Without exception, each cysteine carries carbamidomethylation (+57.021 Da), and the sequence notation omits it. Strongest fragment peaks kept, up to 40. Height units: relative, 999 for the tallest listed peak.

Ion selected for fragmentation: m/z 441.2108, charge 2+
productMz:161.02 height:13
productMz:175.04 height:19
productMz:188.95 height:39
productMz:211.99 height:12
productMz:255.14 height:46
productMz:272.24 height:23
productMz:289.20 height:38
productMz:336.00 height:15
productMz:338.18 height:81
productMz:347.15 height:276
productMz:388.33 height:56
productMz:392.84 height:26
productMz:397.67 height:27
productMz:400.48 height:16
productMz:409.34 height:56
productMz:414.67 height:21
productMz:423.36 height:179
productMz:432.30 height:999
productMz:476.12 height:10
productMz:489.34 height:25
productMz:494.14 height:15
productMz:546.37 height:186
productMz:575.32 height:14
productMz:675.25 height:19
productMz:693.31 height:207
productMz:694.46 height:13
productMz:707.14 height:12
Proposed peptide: STM[Oxidation]GTVNR
Confidence: very strong
Also possible: none
Calculated mass: 880.4073 Da
Precursor mass error: -0.2 ppm
Matched intensity: 81%
Bonds covered: 6 of 7
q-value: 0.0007
Ion assignments:
m/z 188.95: b2
m/z 272.24: y2-NH3
m/z 289.20: y2
m/z 338.18: y6-H2O++
m/z 347.15: y6++
m/z 388.33: y3
m/z 397.67: y7++
m/z 432.30: precursor-H2O++
m/z 489.34: y4
m/z 546.37: y5
m/z 693.31: y6
m/z 694.46: y6 13C

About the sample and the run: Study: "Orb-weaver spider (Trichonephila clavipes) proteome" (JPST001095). The biological material was derived from Trichonephila clavipes. Sample details: material: dragline silk. The proteins were cleaved with trypsin. The mass spectrometer was LTQ Orbitrap. Fragments were measured at unit resolution, so match them within 0.5 m/z.